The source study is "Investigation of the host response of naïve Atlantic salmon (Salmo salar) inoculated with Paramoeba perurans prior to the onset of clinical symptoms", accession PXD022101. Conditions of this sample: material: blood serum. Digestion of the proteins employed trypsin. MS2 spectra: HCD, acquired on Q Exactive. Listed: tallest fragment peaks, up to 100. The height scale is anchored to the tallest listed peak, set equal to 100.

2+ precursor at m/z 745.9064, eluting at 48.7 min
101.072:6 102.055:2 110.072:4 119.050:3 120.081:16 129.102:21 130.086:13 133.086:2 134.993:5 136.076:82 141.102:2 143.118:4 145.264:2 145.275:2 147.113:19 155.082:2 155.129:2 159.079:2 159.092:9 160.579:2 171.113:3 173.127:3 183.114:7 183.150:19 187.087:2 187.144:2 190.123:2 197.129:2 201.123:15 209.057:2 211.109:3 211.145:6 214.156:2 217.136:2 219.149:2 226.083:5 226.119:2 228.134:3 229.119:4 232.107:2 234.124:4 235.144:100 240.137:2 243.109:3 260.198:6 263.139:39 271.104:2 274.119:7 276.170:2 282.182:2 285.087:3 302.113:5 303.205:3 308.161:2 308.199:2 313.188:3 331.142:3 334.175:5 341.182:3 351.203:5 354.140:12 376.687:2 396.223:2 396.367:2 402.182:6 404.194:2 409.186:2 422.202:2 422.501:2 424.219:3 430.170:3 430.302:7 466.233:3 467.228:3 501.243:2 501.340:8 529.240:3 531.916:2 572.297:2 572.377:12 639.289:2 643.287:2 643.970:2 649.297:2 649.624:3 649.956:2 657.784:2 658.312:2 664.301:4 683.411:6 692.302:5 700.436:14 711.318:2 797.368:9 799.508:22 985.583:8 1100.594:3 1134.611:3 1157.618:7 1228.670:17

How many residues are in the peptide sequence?
The peptide has 14 residues.

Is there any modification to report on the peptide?
Yes. Present: deamidation on N5.

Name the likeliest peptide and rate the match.
* YVAGN(+0.98)WVQAAGLLK, 99%

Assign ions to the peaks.
101.072 = imm Q, 129.102 = y1-H2O, 130.086 = y1-NH3, 136.076 = imm Y, 143.118 = int. VA-CO, 147.113 = y1, 159.092 = imm W, 171.113 = int. VA, 228.134 = int. VQ, 235.144 = a2, 260.198 = y2, 263.139 = b2, 274.119 = int. N(+0.98)W-CO, 302.113 = int. N(+0.98)W, 313.188 = int. AAGL, 334.175 = b3, 430.170 = int. AGN(+0.98)W, 430.302 = y4, 501.340 = y5, 529.240 = int. N(+0.98)WVQ, 572.377 = y6, 683.411 = y7-NH3, 692.302 = b6, 700.436 = y7, 799.508 = y8, 985.583 = y9, 1228.670 = y12

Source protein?
Fish-egg lectin (LOC106593762, A0A1S3QLI1), residues 103 to 116; the same sequence is also encoded elsewhere (other genes: 6).

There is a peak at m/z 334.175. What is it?
The peak at m/z 334.175 is assigned to b3, which represents the first 3 residues (YVA), charge 1+.